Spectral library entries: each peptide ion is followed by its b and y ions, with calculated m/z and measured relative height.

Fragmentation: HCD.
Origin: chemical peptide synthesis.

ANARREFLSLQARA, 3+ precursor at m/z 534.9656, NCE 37
186.087 19 b2
246.156 5 y2
285.167 14 b5++
317.193 14 y3
349.688 33 b6++
423.222 10 b7++
445.252 48 y4
479.764 5 b8++
523.281 43 b9++
558.336 29 y5
579.823 33 b10++
643.852 43 b11++
645.368 100 y6
679.370 19 b12++
758.452 43 y7
905.520 19 y8

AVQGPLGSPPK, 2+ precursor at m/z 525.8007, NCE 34
147.113 4 y1
171.113 26 b2
244.166 14 y2
299.171 10 b3
341.218 100 y3
348.208 12 y7++
356.193 5 b4
428.250 10 y4
440.748 5 y9++
485.272 31 y5
598.356 6 y6
695.409 34 y7
752.430 82 y8
880.489 31 y9

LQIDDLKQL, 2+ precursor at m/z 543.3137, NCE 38
132.102 7 y1
242.150 100 b2
260.160 12 y2
355.234 2 b3
388.255 25 y3
477.766 4 b8++
501.340 8 y4
616.366 4 y5
731.393 9 y6
826.467 2 b7
844.477 7 y7
954.525 2 b8
972.536 1 y8

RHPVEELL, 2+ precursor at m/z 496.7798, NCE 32
132.102 18 y1
245.186 13 y2
245.648 7 b4++
294.167 20 b2
310.169 24 b5++
374.690 53 b6++
391.220 1 b3
431.233 5 b7++
490.288 18 b4
619.331 22 b5
699.392 1 y6
748.374 100 b6
861.458 20 b7

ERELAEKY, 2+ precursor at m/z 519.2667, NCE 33
182.081 11 y1
286.151 2 b2
310.176 18 y2
415.194 11 b3
428.730 2 b7++
439.219 2 y3
510.256 13 y4
528.278 19 b4
599.315 49 b5
728.357 100 b6
856.452 12 b7

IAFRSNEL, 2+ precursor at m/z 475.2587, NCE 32
132.102 13 y1
185.128 17 b2
409.711 1 b7++
488.298 3 b4
575.330 2 b5
618.321 7 y5
689.373 17 b6
765.389 81 y6
818.416 32 b7
836.426 100 y7

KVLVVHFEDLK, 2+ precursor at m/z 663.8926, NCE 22
147.113 14 y1
228.171 16 b2
260.197 100 y2
341.255 12 b3
375.224 10 y3
440.323 23 b4
493.769 2 y8++
504.266 6 y4
534.298 7 b9++
539.392 20 b5
550.311 40 y9++
590.840 10 b10++
599.845 57 y10++
651.335 16 y5
676.450 14 b6
788.394 41 y6
823.519 4 b7
887.462 47 y7
952.561 6 b8
986.531 28 y8
1067.588 90 b9
1099.615 50 y9
1180.672 16 b10
1198.683 18 y10

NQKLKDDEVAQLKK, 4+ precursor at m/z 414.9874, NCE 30
147.113 100 y1
194.650 4 y3++
243.109 25 b2
258.679 4 y4++
275.208 47 y2
294.197 39 y5++
343.732 21 y6++
371.204 10 b3
388.292 61 y3
391.887 4 y10+++
408.253 10 y7++
421.722 15 b7++
429.582 16 y11+++
465.766 15 y8++
472.280 62 y12+++
484.288 9 b4
486.243 41 b8++
514.966 12 y13+++
516.350 43 y4
523.280 22 y9++
535.777 13 b9++
587.388 88 y5
643.869 18 y11++
686.456 18 y6
707.917 11 y12++
815.499 5 y7
971.479 5 b8

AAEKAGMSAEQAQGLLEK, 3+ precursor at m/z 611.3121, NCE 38
143.081 44 b2
147.113 53 y1
272.124 11 b3
276.155 55 y2
389.239 73 y3
400.219 13 b4
471.256 24 b5
473.719 4 b10++
502.324 17 y4
528.278 20 b6
559.345 100 y5
659.318 33 b7
665.806 3 b14++
687.404 39 y6
746.350 35 b8
758.441 89 y7
817.387 43 b9
886.499 23 y8
946.430 19 b10
1015.542 12 y9
1074.488 4 b11

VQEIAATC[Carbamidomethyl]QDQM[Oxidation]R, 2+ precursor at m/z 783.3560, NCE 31
175.119 12 y1
228.134 92 b2
357.177 100 b3
450.213 19 y3
470.261 10 b4
565.240 12 y4
693.298 10 y5
853.329 25 y6
954.377 40 y7
1025.414 53 y8
1096.451 62 y9
1209.535 23 y10
1338.578 27 y11

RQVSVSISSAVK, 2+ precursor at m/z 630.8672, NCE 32
147.113 86 y1
246.181 54 y2
285.167 2 b2
317.218 16 y3
329.188 9 b6++
384.235 5 b3
385.730 23 b7++
404.250 16 y4
429.246 21 b8++
471.267 4 b4
472.762 1 b9++
491.282 17 y5
508.280 2 b10++
557.814 1 b11++
570.336 17 b5
604.366 3 y6
657.368 38 b6
691.398 5 y7
770.452 28 b7
790.467 1 y8
857.484 16 b8
877.499 6 y9
944.516 25 b9
976.567 3 y10
1015.553 100 b10
1104.626 6 y11
1114.621 58 b11

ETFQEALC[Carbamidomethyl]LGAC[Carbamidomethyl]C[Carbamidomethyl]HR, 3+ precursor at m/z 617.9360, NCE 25
175.119 4 y1
231.098 9 b2
380.652 8 y6++
437.195 3 y7++
517.210 33 y8++
573.752 36 y9++
609.270 76 y10++
632.239 5 y4
673.792 100 y11++
703.276 4 y5
737.821 49 y12++
760.298 27 y6
811.355 49 y13++
861.879 5 y14++
873.382 12 y7
1033.412 5 y8

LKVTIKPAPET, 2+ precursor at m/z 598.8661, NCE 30
120.066 8 y1
242.186 76 b2
341.255 38 b3
346.161 43 y3
417.198 3 y4
442.302 12 b4
474.816 2 b9++
514.251 49 y5
539.337 14 b10++
542.324 39 y10++
555.386 10 b5
642.346 26 y6
683.481 5 b6
755.430 15 y7
780.534 2 b7
851.571 16 b8
856.477 61 y8
955.546 100 y9
1077.667 4 b10